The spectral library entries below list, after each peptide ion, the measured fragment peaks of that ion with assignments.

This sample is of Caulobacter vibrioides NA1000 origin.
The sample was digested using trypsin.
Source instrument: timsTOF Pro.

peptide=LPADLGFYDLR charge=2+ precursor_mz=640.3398
206.088: 3;
211.143: 5 b2;
251.103: 6;
273.158: 2;
284.124: 49 int(PAD);
288.202: 50 y2;
289.198: 2;
316.113: 5;
323.157: 3;
325.180: 3;
339.202: 2;
341.145: 5;
351.209: 3;
353.212: 4;
369.159: 2;
369.213: 28 a4;
372.131: 3;
393.178: 4;
397.211: 25 b4;
404.226: 3;
407.196: 3;
409.199: 2;
426.232: 2;
436.216: 2;
440.197: 3;
454.229: 10 int(PADLG);
467.274: 3;
482.293: 14;
483.194: 4;
510.298: 8 b5;
511.291: 4;
513.298: 2;
522.234: 2;
523.293: 13;
539.321: 3;
550.267: 2;
566.295: 13 y4;
567.278: 5;
574.306: 3;
574.780: 3 y10-H2O++;
575.293: 3 y10-NH3++;
583.337: 5;
583.796: 75 y10++;
596.271: 10;
601.297: 3 int(PADLGF);
654.325: 29;
655.345: 3;
665.337: 3;
677.305: 2;
697.328: 2;
713.366: 26 y5;
753.370: 4 y6-NH3;
770.385: 100 y6;
840.410: 29;
879.387: 8;
883.467: 42 y7;
993.462: 4;
998.492: 49 y8;
1003.479: 13;
1069.533: 55 y9;
1069.564: 4;
1166.580: 8 y10;
1166.612: 3;
1167.591: 82
Est. probability: 0.99

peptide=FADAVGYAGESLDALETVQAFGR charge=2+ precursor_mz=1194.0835
232.140: 2 y2;
334.142: 4 b3;
433.211: 2;
450.248: 3 y4;
451.246: 4;
463.199: 2;
476.248: 4;
504.236: 2;
505.253: 2;
505.271: 3;
538.271: 5;
555.219: 2;
578.351: 3;
579.311: 5;
637.370: 1;
677.373: 8 y6;
724.334: 5 b7;
751.344: 4;
770.393: 3;
778.360: 2;
778.423: 3 y7;
779.421: 3;
795.367: 6 b8;
898.921: 3;
907.464: 5 y8;
942.957: 3;
966.025: 3;
981.440: 2 b10;
1087.037: 3;
1092.594: 2;
1135.079: 4;
1163.084: 3;
1177.109: 3;
1186.069: 3;
1196.503: 2;
1296.576: 4 b13;
1536.772: 2;
1594.820: 3;
1597.801: 2;
2387.150: 100 prec;
2387.318: 10
Est. probability: 0.98